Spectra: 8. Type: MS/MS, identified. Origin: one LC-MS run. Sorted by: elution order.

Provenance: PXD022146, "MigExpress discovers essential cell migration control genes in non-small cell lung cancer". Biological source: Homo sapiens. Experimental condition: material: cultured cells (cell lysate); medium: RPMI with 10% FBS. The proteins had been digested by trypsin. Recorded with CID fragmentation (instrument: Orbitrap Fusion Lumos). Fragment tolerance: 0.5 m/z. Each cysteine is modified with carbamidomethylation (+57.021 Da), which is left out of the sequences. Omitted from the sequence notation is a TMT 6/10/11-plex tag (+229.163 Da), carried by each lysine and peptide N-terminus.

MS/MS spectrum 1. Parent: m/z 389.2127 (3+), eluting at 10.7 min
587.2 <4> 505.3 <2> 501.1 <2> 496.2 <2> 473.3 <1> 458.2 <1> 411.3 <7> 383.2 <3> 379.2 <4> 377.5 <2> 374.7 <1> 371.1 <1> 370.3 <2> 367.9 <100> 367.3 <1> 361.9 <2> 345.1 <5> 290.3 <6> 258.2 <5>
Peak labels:
- 411.3: y6++
- 290.3: y4++
- 345.1: b1
- 587.2: b3
- 383.2: precursor-H2O+++
Hits:
1. DLETM(+15.99)RR (probable)
Bonds covered: 2 of 6
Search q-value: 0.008
Precursor neutral mass: 1164.616 Da

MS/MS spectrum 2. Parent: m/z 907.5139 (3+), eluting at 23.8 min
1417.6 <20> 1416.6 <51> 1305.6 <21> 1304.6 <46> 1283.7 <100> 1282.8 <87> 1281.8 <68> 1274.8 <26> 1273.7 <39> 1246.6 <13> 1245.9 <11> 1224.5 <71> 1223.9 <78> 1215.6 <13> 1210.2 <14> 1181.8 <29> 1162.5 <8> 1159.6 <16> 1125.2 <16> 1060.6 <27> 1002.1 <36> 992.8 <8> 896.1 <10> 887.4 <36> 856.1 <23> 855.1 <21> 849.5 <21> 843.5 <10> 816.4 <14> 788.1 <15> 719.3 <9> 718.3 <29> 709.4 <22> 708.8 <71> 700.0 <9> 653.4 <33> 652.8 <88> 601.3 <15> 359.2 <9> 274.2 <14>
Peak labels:
- 1283.7: b7-H2O
- 652.8: y10++
- 1223.9: b16++
- 708.8: b8++
- 1416.6: b8
- 1304.6: y10
- 1273.7: b17++
- 1002.1: b12++
- 718.3: y6
- 1181.8: y17++
- 1060.6: y15++
- 849.5: b17+++
- 1305.6: y10 iso1
- 1417.6: b8 iso1
- 1125.2: y16++
- 1159.6: b15++
- 601.3: b3
- 788.1: y17+++
- 816.4: b16+++
- 274.2: y2
- 843.5: b5 or b17-H2O+++
- 719.3: y6 iso1
- 359.2: b1
- 1162.5: y8
Hits:
1. EIENQKTDAASKPFAEVR (confident)
Bonds covered: 9 of 17
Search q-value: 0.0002
Precursor neutral mass: 2719.520 Da

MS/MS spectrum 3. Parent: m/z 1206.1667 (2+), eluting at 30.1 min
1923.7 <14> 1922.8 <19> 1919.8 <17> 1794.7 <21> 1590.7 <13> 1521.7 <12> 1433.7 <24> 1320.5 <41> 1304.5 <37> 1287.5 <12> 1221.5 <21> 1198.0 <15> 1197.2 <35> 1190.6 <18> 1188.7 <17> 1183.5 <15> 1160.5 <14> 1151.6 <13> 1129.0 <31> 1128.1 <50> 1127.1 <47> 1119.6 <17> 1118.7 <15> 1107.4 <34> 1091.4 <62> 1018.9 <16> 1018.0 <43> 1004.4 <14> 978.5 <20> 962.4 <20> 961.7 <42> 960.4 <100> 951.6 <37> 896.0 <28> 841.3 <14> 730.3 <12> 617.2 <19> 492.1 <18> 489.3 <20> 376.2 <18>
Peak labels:
- 960.4: b4-H2O or y12++
- 1091.4: y7
- 1018.0: y13++
- 961.7: b12++
- 1320.5: b7
- 1304.5: y9
- 1197.2: precursor-H2O++
- 1107.4: b5
- 896.0: y11++
- 1433.7: y10
- 1794.7: b11
- 1221.5: b6
- 489.3: y2
- 978.5: b4
- 617.2: y3
- 1922.8: b12
- 1190.6: y8
- 376.2: y1
- 492.1: b2
- 1919.8: y12
- 1004.4: y6
- 841.3: b10++
- 1923.7: b12 iso1
- 730.3: y4
- 1287.5: y9-NH3
- 1521.7: b9
Hits:
1. FDEKENVSNCIQLK (confident)
Bonds covered: 13 of 13
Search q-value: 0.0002
Precursor neutral mass: 2410.319 Da

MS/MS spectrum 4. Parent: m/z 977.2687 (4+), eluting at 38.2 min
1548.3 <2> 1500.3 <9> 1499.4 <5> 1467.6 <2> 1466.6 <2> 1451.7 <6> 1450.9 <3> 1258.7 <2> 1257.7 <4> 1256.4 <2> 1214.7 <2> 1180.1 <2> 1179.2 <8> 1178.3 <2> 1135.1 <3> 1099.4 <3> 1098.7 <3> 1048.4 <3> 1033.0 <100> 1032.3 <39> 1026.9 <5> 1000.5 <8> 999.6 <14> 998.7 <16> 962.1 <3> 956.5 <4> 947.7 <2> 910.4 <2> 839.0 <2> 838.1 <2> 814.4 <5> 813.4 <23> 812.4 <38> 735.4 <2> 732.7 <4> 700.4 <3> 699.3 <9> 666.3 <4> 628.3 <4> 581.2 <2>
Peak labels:
- 1032.3: y22+++
- 812.4: b6
- 813.4: b6 iso1
- 998.7: y12++
- 699.3: b5
- 1499.4: y21++
- 628.3: b4
- 1257.7: y17++
- 700.4: b5 iso1
- 1098.7: y14++
- 839.0: y17+++
Hits:
1. AIVDALPPPCESACTVPTDVDKWFHHQK (probable)
Bonds covered: 7 of 27
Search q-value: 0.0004
Precursor neutral mass: 3905.046 Da

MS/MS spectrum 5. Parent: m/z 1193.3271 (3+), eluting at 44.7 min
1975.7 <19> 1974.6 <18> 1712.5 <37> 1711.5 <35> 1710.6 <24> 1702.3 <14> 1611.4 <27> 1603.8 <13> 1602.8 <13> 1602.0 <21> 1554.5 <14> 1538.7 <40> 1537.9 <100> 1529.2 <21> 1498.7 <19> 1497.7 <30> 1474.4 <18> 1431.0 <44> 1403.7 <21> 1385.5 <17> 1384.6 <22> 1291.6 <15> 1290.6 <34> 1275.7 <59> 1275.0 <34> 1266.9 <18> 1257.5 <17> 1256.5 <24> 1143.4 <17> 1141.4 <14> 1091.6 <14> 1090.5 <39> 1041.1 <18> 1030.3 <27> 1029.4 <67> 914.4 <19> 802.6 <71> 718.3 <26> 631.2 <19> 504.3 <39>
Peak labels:
- 1537.9: b23++
- 802.6: y10++
- 1029.4: b7
- 1431.0: y21++
- 1090.5: y5
- 504.3: y2
- 1275.0: y18++
- 1290.6: y7
- 1497.7: b11
- 1030.3: b7 iso1
- 718.3: b4
- 1256.5: b9
- 1384.6: b10
- 1529.2: b23-NH3++ or b23-H2O++
- 1602.0: b24++ or y24-H2O++
- 1403.7: y8
- 1498.7: b11 iso1
- 631.2: b3
- 914.4: b6
- 1474.4: y22++
- 1041.1: y14++
- 1143.4: b8
- 1385.5: b10 iso1
- 1257.5: b9 iso1
- 1291.6: y7 iso1
- 1554.5: y23++
- 1091.6: y5 iso1
Hits:
1. QLCSPVDNIQIFTNDSLLTVNKDQK (confident)
Bonds covered: 14 of 24
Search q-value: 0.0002
Precursor neutral mass: 3576.959 Da

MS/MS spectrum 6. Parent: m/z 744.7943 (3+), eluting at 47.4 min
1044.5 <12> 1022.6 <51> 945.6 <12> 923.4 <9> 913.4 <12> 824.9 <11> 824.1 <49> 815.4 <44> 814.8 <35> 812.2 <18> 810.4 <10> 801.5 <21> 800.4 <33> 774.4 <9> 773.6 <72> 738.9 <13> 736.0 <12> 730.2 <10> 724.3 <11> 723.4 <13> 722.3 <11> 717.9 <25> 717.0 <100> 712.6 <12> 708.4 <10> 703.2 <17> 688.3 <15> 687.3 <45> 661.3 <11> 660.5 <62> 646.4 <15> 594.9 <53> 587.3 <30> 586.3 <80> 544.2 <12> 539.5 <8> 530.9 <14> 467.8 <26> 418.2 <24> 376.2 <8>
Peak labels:
- 717.0: b10++
- 586.3: y3
- 773.6: b11++
- 660.5: b9++
- 594.9: b8++
- 824.1: b12++
- 687.3: y4
- 800.4: y5
- 587.3: y3 iso1
- 801.5: y5 iso1
- 688.3: y4 iso1
- 530.9: b7++
- 738.9: precursor-H2O+++
- 913.4: y6
- 1044.5: y7
- 945.6: y14++
- 810.4: b5
- 923.4: b6
- 376.2: y1
Hits:
1. IPLQELHQMILTPIK (confident)
Bonds covered: 10 of 14
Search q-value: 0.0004
Precursor neutral mass: 2231.361 Da

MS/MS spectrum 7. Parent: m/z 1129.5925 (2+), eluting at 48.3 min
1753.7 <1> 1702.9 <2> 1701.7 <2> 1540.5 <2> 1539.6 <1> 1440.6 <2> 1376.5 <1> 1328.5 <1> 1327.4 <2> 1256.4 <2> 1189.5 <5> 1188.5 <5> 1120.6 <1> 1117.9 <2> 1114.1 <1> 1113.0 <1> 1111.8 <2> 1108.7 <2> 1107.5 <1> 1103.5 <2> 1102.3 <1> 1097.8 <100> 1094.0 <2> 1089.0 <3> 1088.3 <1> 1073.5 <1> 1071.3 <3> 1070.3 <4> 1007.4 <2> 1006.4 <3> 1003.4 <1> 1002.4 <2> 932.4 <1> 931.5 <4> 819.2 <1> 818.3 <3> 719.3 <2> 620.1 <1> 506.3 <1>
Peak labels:
- 1188.5: b10
- 1189.5: b10 iso1
- 931.5: b7
- 1070.3: y10
- 818.3: b6
- 1071.3: y10 iso1
- 719.3: b5
- 1002.4: b8
- 819.2: b6 iso1
- 1073.5: b9
- 932.4: b7 iso1
- 1003.4: b8 iso1
Hits:
1. FEGGVVIAADM(+15.99)LGSYGSLAR (probable)
Bonds covered: 6 of 19
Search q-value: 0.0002
Precursor neutral mass: 2257.170 Da

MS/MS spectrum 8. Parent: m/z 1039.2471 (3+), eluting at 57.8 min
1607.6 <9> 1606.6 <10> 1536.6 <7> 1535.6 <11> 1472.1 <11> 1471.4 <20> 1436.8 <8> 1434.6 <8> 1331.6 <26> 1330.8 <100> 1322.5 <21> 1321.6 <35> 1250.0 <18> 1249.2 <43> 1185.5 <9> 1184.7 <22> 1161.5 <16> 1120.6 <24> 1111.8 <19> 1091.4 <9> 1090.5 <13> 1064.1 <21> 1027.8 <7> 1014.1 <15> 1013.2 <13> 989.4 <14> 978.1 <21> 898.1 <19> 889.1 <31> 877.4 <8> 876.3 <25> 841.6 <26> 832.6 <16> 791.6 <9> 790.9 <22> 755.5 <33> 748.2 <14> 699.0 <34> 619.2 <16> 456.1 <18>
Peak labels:
- 1330.8: b21++
- 1249.2: b20++
- 1321.6: y11
- 699.0: b10++
- 755.5: b11++
- 889.1: b14-H2O++
- 841.6: b13++
- 876.3: y7
- 1120.6: b18++
- 790.9: b12++
- 1184.7: b19++
- 978.1: b15++
- 1064.1: b17++
- 1322.5: y11 iso1
- 1471.4: b24++
- 898.1: b14++
- 456.1: y4
- 619.2: y5
- 1161.5: y10
- 1014.1: b16++
- 989.4: y8
- 748.2: y6
- 1090.5: y9
- 1535.6: y13
- 1606.6: y14
- 1607.6: y14 iso1
- 1091.4: y9 iso1
- 877.4: y7 iso1
- 1434.6: y12
- 1536.6: y13 iso1
Hits:
1. TRQLEVLAQQIATLCATLQEYPAIR (confident)
Bonds covered: 13 of 24
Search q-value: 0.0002
Precursor neutral mass: 3114.719 Da